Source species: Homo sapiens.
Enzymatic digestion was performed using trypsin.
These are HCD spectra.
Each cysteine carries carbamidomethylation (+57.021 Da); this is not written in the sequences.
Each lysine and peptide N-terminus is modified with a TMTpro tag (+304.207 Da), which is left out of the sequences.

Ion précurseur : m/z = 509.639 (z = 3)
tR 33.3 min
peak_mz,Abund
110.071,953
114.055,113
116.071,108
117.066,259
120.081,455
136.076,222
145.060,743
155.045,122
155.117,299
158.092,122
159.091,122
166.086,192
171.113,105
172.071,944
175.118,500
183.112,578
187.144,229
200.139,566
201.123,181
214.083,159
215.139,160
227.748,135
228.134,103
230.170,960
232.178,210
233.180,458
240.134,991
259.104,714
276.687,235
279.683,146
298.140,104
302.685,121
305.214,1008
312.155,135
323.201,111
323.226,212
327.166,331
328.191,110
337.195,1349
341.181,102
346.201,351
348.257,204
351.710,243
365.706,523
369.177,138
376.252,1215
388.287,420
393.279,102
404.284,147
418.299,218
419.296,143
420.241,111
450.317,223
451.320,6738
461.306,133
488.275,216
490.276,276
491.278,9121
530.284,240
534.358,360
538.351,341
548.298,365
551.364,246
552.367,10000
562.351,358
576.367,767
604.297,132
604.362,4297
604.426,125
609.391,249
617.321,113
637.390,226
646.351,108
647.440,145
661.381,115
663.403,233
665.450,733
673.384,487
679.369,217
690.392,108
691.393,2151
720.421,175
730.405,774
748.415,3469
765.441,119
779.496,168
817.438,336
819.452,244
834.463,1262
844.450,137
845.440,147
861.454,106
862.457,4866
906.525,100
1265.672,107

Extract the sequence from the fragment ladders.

Converting the precursor at m/z 509.639 (3+) to neutral mass gives 1525.895 Da.

y ladder, read from the C-terminal end, beginning with water plus a proton (19.018):
y1 451.320: +432.302 = K(+304.21)
y2 552.367: +101.047 = T
y3 665.450: +113.083 = L/I
y4 779.496: +114.046 = N
MH+ exceeds the last y ion by 747.41, corresponding to a gap, left open

b-ion ladder, read starting at the N-terminus, from a single proton (1.007):
b1 376.252: +375.245 = A with the terminal +304.21
b2 491.278: +115.026 = D
b3 604.362: +113.084 = L/I
b4 691.393: +87.031 = S
b5 748.415: +57.022 = G
b6 862.457: +114.042 = N
Subtract the last b ion from the whole peptide (MH+, less water): 646.43 = a gap, left open

Spectrum assigned to ADISGNITK (calc. 1525.896 Da). The masses do not tell L from I, so that choice is not read from the ladders.

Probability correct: 99%
Annotated peaks: internal SG-CO (117.066) | internal SG (145.060) | internal GN (172.071) | internal IS-H2O (183.112) | internal IT-CO (187.144) | internal NI-CO (200.139) | internal IS (201.123) | internal IT (215.139) | internal NI (228.134) | internal SGN (259.104) | y2++ (276.687) | whole tag (305.214) | a1 (348.257) | b1 (376.252) | y1 (451.320) | b2 (491.278) | y2-H2O (534.358) | y2 (552.367) | a3 (576.367) | b3 (604.362) | y3-H2O (647.440) | a4 (663.403) | y3 (665.450) | b4-H2O (673.384) | b4 (691.393) | a5 (720.421) | b5-H2O (730.405) | b5 (748.415) | y4 (779.496) | a6 (834.463) | b6-H2O (844.450) | b6 (862.457) | y6-NH3 (906.525)